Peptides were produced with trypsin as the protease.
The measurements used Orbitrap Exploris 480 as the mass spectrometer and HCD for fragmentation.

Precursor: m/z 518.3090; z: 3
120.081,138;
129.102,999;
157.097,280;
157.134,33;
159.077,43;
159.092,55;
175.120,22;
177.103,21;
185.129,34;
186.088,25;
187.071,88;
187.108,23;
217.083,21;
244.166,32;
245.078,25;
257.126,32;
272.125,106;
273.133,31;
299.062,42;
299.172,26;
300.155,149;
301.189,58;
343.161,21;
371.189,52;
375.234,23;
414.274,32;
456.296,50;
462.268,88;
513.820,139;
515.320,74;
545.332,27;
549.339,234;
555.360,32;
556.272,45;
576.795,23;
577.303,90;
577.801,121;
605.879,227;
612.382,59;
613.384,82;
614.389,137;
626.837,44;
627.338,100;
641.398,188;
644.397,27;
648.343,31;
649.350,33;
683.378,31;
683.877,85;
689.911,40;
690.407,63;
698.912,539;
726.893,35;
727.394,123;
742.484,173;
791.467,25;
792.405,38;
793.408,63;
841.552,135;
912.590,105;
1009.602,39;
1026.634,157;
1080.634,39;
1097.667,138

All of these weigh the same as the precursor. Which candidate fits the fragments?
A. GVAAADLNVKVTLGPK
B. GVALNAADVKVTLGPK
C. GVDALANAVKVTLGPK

C

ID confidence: 0.99
Peak labels:
ion	m/z
a2	129.102
b2	157.097
int. AL-CO	157.134
int. DA-CO	159.077
int. AL	185.129
int. AN	186.088
int. DA	187.071
y2	244.166
int. ANA	257.126
b3	272.125
int. LAN	299.172
int. DAL	300.155
y3	301.189
b4	343.161
y4	414.274
y10++	513.820
y5	515.320
y11++	549.339
y12++	605.879
y6	614.389
y13++	641.398
y14-H2O++	689.911
y14-H2O++ isotope	690.407
y14++	698.912
y7	742.484
y8	841.552
y9	912.590
y10-NH3	1009.602
y10	1026.634
y11-NH3	1080.634
y11	1097.667